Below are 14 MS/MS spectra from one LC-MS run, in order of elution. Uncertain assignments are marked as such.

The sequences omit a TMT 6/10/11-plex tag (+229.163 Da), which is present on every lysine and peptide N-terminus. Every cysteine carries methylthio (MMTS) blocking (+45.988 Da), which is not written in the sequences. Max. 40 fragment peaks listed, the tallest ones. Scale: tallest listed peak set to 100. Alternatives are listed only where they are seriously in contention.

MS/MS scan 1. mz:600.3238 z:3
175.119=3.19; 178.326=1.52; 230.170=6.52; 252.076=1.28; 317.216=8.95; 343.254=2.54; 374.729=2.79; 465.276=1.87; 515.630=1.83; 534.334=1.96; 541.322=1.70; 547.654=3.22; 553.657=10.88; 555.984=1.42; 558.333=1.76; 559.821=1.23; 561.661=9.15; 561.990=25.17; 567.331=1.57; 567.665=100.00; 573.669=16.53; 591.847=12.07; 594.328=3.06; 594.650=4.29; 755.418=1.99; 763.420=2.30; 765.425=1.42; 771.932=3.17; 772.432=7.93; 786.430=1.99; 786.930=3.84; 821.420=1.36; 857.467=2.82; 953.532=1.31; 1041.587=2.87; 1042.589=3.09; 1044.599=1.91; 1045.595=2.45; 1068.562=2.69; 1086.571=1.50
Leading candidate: QRS[Phospho]IQEDTKR, 90%
Mods: phosphorylation on S3
Error: -0.5 ppm
Annotation: y1 at 175.12 | whole tag at 230.17 | y3++ at 317.22 | y4++ at 374.73 | y7++ at 559.82 | prec-H3PO4+++ at 567.67 | prec-H2O+++ at 594.33 | prec-NH3+++ at 594.65 | b6-H3PO4 at 953.53 | b7-H3PO4 at 1068.56

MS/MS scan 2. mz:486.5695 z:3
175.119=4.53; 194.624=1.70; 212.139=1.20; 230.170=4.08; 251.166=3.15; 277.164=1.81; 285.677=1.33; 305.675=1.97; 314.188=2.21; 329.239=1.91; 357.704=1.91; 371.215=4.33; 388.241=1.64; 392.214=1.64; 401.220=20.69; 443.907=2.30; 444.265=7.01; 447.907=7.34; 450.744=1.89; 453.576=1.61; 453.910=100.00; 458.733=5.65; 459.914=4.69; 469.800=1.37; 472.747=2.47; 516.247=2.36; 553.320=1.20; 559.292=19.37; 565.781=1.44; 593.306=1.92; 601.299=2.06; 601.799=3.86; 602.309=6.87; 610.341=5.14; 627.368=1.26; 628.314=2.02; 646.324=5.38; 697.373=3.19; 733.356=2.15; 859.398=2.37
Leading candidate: VDDSSGS[Phospho]IGRR, 99%
Mods: phosphorylation on S7
Error: -0.5 ppm
Annotation: y1 at 175.12 | y3++ at 194.62 | whole tag at 230.17 | y4++ at 251.17 | y5-H3PO4++ at 285.68 | b1 at 329.24 | y7-H3PO4++ at 357.70 | y3-NH3 at 371.22 | y3 at 388.24 | y8-H3PO4++ at 401.22 | b2 at 444.27 | prec-H3PO4+++ at 453.91 | y9-H3PO4++ at 458.73 | y10-H3PO4++ at 516.25 | b3 at 559.29 | b10-H3PO4++ at 593.31 | y6-H3PO4 at 627.37 | b4-H2O at 628.31 | b4 at 646.32 | b5 at 733.36 | b7-H3PO4 at 859.40

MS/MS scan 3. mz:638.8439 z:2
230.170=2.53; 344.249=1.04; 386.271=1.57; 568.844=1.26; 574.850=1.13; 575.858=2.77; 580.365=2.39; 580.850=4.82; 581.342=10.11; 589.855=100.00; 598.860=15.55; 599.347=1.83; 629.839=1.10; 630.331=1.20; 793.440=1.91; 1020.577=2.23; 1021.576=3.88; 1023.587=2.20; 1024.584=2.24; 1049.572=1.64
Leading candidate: RSGS[Phospho]FGK, 50% or RS[Phospho]GSFGK, 40%
Positional isomers that this scan does not fully resolve.
Annotation, taking the likeliest candidate: whole tag at 230.17 | b1 at 386.27 | y3 at 580.37 | prec-H3PO4++ at 589.86 | b4-H3PO4 at 599.35 | prec-H2O++ at 629.84 | prec-NH3++ at 630.33 | y6-H3PO4 at 793.44

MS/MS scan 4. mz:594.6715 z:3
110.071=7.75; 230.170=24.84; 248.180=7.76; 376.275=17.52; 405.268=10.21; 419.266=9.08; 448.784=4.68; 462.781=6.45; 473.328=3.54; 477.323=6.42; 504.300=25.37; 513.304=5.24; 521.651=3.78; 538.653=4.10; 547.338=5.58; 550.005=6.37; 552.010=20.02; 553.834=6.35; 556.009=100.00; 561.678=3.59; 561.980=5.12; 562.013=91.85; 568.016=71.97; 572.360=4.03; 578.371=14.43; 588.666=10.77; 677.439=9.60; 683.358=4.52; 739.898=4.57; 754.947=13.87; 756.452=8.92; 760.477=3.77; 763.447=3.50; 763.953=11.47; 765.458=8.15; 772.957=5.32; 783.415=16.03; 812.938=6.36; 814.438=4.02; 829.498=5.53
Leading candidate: KSYST[Phospho]VTTK, 95% or KSYS[Phospho]TVTTK, 5%
Positional isomers that this scan does not fully resolve.
Mods: phosphorylation on T5
Error: -1.0 ppm
Annotation, taking the likeliest candidate: whole tag at 230.17 | y1 at 376.28 | b3++ at 419.27 | b4++ at 462.78 | y2 at 477.32 | b5-H3PO4++ at 504.30 | b6-H3PO4++ at 553.83 | prec-H3PO4+++ at 562.01 | y3 at 578.37 | prec-H2O+++ at 588.67 | y4 at 677.44 | y5-H3PO4 at 760.48

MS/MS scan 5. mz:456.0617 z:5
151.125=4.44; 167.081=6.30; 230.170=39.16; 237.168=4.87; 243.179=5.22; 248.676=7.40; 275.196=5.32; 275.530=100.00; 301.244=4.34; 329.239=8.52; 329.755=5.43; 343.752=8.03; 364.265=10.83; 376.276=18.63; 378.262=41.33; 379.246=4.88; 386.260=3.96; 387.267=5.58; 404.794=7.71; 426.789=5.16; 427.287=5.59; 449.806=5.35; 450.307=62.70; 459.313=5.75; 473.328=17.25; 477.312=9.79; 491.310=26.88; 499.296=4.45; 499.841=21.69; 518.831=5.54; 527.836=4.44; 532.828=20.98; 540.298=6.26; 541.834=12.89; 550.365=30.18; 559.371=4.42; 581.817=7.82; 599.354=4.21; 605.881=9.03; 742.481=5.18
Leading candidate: VKS[Phospho]PETVKS[Phospho]PK, 99%
Mods: phosphorylation on S3 and phosphorylation on S9
Error: -1.9 ppm
Annotation: whole tag at 230.17 | y2++ at 237.17 | a1 at 301.24 | b1 at 329.24 | b2++ at 343.75 | y1 at 376.28 | b3-H3PO4++ at 378.26 | b4-H3PO4++ at 426.79 | b4-H3PO4++ iso1 at 427.29 | y4-H3PO4++ at 450.31 | y2 at 473.33 | b5-H3PO4++ at 491.31 | y4++ at 499.30 | y5-H3PO4++ at 499.84 | b5++ at 540.30 | b6-H3PO4++ at 541.83 | y6-H3PO4++ at 550.37 | b6-H2O++ at 581.82 | y6++ at 599.35

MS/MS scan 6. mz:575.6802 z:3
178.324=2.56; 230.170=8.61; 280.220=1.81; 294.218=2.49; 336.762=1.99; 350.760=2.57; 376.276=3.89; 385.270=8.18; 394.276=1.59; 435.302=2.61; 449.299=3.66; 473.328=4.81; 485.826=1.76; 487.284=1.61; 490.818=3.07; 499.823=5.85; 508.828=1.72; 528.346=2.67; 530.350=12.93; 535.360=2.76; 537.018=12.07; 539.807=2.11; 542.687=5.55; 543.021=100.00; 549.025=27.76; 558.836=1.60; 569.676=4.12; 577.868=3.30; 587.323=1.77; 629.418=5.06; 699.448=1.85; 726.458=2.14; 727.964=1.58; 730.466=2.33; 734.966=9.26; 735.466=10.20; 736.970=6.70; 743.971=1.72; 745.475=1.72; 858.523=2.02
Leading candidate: KLS[Phospho]QTVGPK, 99%
Mods: phosphorylation on S3
Error: -1.1 ppm
Annotation: whole tag at 230.17 | b1++ at 294.22 | b2++ at 350.76 | y1 at 376.28 | b3-H3PO4++ at 385.27 | b4-H3PO4++ at 449.30 | y2 at 473.33 | b5-H3PO4++ at 499.82 | y3 at 530.35 | b5-H2O++ at 539.81 | prec-H3PO4+++ at 543.02 | prec-H2O+++ at 569.68 | b7-H3PO4++ at 577.87 | y4 at 629.42 | y5 at 730.47 | y6 at 858.52

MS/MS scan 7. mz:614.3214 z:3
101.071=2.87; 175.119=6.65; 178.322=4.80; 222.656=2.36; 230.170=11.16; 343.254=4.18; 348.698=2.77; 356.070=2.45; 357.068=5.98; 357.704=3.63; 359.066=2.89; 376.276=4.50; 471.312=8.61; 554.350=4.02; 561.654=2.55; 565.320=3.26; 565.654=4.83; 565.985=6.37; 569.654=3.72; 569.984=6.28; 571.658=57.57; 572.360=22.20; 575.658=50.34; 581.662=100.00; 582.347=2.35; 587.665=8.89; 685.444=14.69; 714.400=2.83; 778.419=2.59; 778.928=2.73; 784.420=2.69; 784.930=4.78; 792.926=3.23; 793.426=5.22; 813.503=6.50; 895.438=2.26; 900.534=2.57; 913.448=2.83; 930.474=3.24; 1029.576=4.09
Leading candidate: LQTLQSENSS[Phospho]LRR, 55% or LQTLQSENS[Phospho]SLRR, 45%
Positional isomers that this scan does not fully resolve.
Annotation, taking the likeliest candidate: imm. Q at 101.07 | y1 at 175.12 | y3++ at 222.66 | whole tag at 230.17 | b1 at 343.25 | y6-H3PO4++ at 357.70 | b2 at 471.31 | b3-H2O at 554.35 | b3 at 572.36 | prec-H3PO4+++ at 581.66 | b4 at 685.44 | y6-H3PO4 at 714.40 | b12-H3PO4++ at 784.93 | b5 at 813.50 | b6 at 900.53 | y8-H3PO4 at 930.47 | b7 at 1029.58

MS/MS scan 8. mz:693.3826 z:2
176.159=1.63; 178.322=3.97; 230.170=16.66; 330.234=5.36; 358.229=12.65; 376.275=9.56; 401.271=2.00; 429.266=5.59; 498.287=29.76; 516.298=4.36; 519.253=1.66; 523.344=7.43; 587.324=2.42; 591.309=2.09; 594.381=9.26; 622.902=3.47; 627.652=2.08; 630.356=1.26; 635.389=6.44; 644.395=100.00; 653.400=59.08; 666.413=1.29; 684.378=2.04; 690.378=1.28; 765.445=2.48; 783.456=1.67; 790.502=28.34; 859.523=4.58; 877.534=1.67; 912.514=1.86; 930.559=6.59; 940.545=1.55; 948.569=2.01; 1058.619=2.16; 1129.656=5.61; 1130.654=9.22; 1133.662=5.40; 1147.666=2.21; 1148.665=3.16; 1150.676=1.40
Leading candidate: QAS[Phospho]PVAFK, 99%
Mods: phosphorylation on S3
Error: -1.1 ppm
Annotation: whole tag at 230.17 | a1 at 330.23 | b1 at 358.23 | y1 at 376.28 | a2 at 401.27 | b2 at 429.27 | b3-H3PO4 at 498.29 | y2 at 523.34 | y3 at 594.38 | prec-H3PO4++ at 644.40 | prec-H2O++ at 684.38 | b6-H3PO4 at 765.45 | y5 at 790.50 | y6-H3PO4 at 859.52 | b7-H3PO4 at 912.51 | y7-H3PO4 at 930.56

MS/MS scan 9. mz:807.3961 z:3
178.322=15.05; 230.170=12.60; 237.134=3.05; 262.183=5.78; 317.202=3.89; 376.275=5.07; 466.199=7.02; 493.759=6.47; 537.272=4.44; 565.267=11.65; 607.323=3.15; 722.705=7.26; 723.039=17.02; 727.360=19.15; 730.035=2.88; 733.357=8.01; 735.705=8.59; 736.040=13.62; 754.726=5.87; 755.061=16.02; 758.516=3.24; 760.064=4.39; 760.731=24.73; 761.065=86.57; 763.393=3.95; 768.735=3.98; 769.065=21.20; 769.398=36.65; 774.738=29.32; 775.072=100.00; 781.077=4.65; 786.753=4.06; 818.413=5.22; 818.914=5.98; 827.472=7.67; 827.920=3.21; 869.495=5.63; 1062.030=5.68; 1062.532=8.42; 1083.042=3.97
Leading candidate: SCVPAPRPSAPDLS[Phospho]PTRTGR, 75% or SCVPAPRPSAPDLSPTRT[Phospho]GR, 10% or SCVPAPRPSAPDLSPT[Phospho]RTGR, 5%
Positional isomers that this scan does not fully resolve.
Annotation, taking the likeliest candidate: whole tag at 230.17 | b1 at 317.20 | b2 at 466.20 | b7++ at 493.76 | a3 at 537.27 | b3 at 565.27 | b12++ at 727.36 | b5 at 733.36 | prec-H3PO4+++ at 774.74 | b14-H3PO4++ at 818.41 | b14-H3PO4++ iso1 at 818.91 | y8-H3PO4 at 869.50

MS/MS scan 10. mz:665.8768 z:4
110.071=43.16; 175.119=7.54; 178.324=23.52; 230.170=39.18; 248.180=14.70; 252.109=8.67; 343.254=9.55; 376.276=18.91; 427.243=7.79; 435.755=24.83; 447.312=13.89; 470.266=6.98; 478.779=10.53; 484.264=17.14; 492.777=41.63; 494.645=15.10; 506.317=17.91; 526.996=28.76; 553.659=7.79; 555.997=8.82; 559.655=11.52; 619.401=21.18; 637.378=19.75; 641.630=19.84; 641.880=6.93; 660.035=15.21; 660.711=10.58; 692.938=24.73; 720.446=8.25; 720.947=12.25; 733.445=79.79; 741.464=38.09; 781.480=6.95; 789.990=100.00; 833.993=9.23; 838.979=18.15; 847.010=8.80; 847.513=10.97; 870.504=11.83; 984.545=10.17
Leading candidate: LYINHNPPPLSKS[Phospho]KER, 50% or LYINHNPPPLS[Phospho]KSKER, 50%
Positional isomers that this scan does not fully resolve.
Annotation, taking the likeliest candidate: imm. H at 110.07 | y1 at 175.12 | whole tag at 230.17 | int. NH at 252.11 | b1 at 343.25 | b5-NH3++ at 427.24 | b5++ at 435.76 | b6-NH3++ at 484.26 | b6++ at 492.78 | b2 at 506.32 | y10+++ at 559.66 | b3 at 619.40 | y8-H3PO4++ at 692.94 | b4 at 733.45 | y9-H3PO4++ at 741.46 | y10-H3PO4++ at 789.99 | y10++ at 838.98 | y11-H3PO4++ at 847.01 | y11-H3PO4++ iso1 at 847.51 | b5 at 870.50 | b6 at 984.55

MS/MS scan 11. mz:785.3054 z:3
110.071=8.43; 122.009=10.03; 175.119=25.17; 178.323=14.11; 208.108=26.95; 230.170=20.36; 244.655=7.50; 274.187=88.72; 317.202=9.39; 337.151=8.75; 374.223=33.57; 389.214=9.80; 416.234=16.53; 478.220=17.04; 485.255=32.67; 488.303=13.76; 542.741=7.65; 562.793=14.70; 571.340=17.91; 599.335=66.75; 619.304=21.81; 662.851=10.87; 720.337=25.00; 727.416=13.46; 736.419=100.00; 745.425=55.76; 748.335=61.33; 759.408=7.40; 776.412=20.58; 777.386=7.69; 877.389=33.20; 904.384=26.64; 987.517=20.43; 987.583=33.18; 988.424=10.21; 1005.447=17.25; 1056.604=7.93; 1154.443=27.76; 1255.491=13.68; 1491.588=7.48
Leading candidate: SGPQCSS[Phospho]PTCQEETEDVR, 65% or SGPQCS[Phospho]SPTCQEETEDVR, 35%
Positional isomers that this scan does not fully resolve.
Annotation, taking the likeliest candidate: y1 at 175.12 | whole tag at 230.17 | y2 at 274.19 | b1 at 317.20 | b2 at 374.22 | y3 at 389.21 | a4 at 571.34 | b4 at 599.34 | y5 at 619.30 | a5 at 720.34 | b5 at 748.34 | y7 at 877.39 | b7-H3PO4 at 904.38 | y8-NH3 at 988.42 | y8 at 1005.45 | y9 at 1154.44 | y10 at 1255.49

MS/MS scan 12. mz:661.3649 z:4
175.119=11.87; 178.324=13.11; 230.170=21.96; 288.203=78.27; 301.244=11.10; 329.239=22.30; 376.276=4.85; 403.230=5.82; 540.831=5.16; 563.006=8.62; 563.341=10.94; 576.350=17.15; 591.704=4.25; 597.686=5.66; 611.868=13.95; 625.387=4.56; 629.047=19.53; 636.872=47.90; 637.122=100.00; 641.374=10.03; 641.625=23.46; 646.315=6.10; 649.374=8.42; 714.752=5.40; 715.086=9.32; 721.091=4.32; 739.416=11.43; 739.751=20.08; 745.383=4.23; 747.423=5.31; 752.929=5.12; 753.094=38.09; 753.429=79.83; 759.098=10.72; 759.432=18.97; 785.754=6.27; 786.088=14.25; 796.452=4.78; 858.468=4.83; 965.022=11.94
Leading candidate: VPQAEGPPKRVS[Phospho]LVGADDLR, 90%
Mods: phosphorylation on S12
Error: -2.0 ppm
Annotation: y1 at 175.12 | whole tag at 230.17 | y2 at 288.20 | a1 at 301.24 | b1 at 329.24 | y3 at 403.23 | b4 at 625.39 | prec-H3PO4++++ at 636.87 | prec-H3PO4++++ iso1 at 637.12 | y6 at 646.32 | y7 at 745.38 | b18+++ at 785.75 | b18+++ iso1 at 786.09 | y8 at 858.47

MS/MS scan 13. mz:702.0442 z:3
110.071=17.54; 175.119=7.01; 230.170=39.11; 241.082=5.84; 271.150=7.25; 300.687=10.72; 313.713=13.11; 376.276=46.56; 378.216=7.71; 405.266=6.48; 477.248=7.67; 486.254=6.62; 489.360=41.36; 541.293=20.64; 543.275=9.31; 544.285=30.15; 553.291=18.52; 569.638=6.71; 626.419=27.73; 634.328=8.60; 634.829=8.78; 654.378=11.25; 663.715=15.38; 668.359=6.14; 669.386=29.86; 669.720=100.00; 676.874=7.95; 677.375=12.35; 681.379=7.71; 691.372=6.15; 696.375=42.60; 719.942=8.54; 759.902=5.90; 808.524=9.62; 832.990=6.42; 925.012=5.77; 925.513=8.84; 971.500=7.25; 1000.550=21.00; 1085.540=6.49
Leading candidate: SSHLTSENLS[Phospho]LHLK, 99%
Mods: phosphorylation on S10
Error: -1.1 ppm
Annotation: imm. H at 110.07 | whole tag at 230.17 | b3++ at 271.15 | y3++ at 313.71 | y1 at 376.28 | b5++ at 378.22 | b7-H2O++ at 477.25 | b7++ at 486.25 | y2 at 489.36 | b3 at 541.29 | b8++ at 543.28 | y3 at 626.42 | b10-H3PO4++ at 634.33 | b10-H3PO4++ iso1 at 634.83 | b4 at 654.38 | prec-H3PO4+++ at 669.39 | prec-NH3+++ at 696.38 | y5-H3PO4 at 808.52 | b7 at 971.50 | b8 at 1085.54

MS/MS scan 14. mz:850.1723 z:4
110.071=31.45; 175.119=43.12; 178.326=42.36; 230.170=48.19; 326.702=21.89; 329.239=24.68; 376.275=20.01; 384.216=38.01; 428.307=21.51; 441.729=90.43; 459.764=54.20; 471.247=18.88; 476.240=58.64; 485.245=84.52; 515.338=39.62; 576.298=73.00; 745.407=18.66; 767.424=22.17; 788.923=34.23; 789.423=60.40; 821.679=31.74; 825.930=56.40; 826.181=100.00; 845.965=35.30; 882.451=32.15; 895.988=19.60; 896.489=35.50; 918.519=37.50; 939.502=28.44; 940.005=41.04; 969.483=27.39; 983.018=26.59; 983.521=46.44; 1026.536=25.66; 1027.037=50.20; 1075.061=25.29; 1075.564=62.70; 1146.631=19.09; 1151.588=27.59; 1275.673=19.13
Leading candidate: VVSHDDSLS[Phospho]PSSSTLSTLELDAAEKDR, 98%
Mods: phosphorylation on S9
Error: -3.0 ppm
Annotation: imm. H at 110.07 | y1 at 175.12 | whole tag at 230.17 | b4++ at 326.70 | b1 at 329.24 | b5++ at 384.22 | b2 at 428.31 | b6++ at 441.73 | y6++ at 459.76 | int. LELD at 471.25 | b7-H2O++ at 476.24 | b7++ at 485.25 | b3 at 515.34 | b9-H3PO4++ at 576.30 | y11++ at 745.41 | b5 at 767.42 | y12++ at 788.92 | y12++ iso1 at 789.42 | b6 at 882.45 | y14++ at 895.99 | y14++ iso1 at 896.49 | y6 at 918.52 | y15++ at 939.50 | y15++ iso1 at 940.01 | b7 at 969.48 | y16++ at 983.02 | y16++ iso1 at 983.52 | y17++ at 1026.54 | y17++ iso1 at 1027.04 | y18++ at 1075.06 | y18++ iso1 at 1075.56 | y8 at 1146.63 | b9-H3PO4 at 1151.59 | y9 at 1275.67

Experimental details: The sample analysed here came from Mus musculus. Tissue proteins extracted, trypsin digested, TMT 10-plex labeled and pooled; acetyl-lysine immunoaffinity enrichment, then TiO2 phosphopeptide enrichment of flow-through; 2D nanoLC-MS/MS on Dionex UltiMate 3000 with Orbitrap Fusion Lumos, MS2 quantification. Proteins were proteolysed with trypsin. Measurements were performed with Orbitrap Fusion Lumos as the instrument.